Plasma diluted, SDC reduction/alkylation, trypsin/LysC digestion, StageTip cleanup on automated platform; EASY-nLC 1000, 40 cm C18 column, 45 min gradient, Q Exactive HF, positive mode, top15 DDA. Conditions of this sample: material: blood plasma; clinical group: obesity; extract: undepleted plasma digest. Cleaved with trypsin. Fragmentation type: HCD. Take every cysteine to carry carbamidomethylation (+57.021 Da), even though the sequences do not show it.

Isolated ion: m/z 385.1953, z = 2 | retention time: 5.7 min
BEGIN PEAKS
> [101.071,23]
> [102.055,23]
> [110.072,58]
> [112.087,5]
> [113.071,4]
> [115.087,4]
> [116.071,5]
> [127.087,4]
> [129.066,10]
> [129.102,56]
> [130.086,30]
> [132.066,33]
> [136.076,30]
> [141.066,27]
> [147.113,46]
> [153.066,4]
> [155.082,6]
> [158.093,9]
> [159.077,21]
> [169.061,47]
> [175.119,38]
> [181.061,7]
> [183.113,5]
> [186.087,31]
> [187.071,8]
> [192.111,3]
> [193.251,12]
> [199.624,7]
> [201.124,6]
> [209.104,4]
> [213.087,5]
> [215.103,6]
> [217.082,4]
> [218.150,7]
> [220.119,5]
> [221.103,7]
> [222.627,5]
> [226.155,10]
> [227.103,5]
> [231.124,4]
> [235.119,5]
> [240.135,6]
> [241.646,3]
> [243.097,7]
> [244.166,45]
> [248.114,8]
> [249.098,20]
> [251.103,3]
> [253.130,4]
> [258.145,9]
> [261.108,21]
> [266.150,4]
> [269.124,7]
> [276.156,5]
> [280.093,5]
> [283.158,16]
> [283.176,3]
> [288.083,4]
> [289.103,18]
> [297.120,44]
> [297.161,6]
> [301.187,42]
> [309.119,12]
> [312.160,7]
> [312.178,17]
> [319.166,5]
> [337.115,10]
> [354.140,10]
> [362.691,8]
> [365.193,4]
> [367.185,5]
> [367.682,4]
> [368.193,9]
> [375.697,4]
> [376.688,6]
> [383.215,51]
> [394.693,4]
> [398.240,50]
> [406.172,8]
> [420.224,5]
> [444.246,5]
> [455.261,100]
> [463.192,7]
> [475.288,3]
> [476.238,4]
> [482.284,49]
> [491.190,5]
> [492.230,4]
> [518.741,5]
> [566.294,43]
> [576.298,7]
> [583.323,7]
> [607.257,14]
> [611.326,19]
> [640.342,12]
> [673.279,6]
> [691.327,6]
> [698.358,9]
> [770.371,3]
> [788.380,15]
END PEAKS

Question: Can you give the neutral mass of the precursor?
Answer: 768.376 Da, from (m/z − 1.00728) × 2.

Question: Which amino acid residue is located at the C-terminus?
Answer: Lysine [K].

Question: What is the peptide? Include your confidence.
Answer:
1) EGQGPGPK, near certain

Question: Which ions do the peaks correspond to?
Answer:
m/z 101.071: imm. Q
m/z 102.055: a1
m/z 129.102: y1-H2O
m/z 130.086: y1-NH3
m/z 147.113: y1
m/z 159.077: a2
m/z 169.061: b2-H2O
m/z 187.071: b2
m/z 199.624: y4²⁺
m/z 226.155: y2-H2O
m/z 244.166: y2
m/z 283.176: y3-H2O
m/z 297.120: b3-H2O
m/z 301.187: y3
m/z 312.160: y7-NH3²⁺
m/z 354.140: b4-H2O
m/z 398.240: y4
m/z 455.261: y5
m/z 566.294: y6-NH3
m/z 583.323: y6
m/z 640.342: y7

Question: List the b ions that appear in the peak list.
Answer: b2.

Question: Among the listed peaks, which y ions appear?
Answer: y1, y2, y3, y4, y5, y6 and y7.